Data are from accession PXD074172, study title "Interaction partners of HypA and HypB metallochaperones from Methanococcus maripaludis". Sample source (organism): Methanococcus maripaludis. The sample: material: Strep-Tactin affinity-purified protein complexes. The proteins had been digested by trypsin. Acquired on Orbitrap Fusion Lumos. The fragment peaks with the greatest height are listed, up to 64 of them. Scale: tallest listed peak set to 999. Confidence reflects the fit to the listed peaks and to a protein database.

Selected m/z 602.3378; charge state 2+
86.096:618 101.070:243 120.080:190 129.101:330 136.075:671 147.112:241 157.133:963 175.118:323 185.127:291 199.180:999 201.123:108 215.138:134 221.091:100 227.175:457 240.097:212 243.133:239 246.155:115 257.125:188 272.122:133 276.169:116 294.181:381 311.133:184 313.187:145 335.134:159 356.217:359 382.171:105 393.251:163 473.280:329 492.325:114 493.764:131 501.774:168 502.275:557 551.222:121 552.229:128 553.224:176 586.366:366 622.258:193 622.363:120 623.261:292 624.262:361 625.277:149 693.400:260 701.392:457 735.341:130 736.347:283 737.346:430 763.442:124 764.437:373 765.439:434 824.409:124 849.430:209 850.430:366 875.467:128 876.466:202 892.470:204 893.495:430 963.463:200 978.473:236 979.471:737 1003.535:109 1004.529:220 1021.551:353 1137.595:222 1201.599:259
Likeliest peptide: AIQQAAEVVFK
Chance of being right: 99%
Mods: none; Formula: C55H90N14O16; Precursor mass error: -4.0 ppm; Intensity explained: 23%; Backbone bonds with an ion: 7 of 10
Interpreted peaks:
| m/z | ion |
|---|---|
| 86.096 | L/I immonium |
| 101.070 | Q immonium |
| 120.080 | F immonium |
| 129.101 | y1-H2O+ |
| 147.112 | y1+ |
| 157.133 | a2+ |
| 185.127 | b2+ |
| 276.169 | y2-H2O+ |
| 294.181 | y2+ |
| 313.187 | b3+ |
| 393.251 | y3+ |
| 492.325 | y4+ |
| 501.774 | y9-NH3++ |
| 763.442 | y7+ |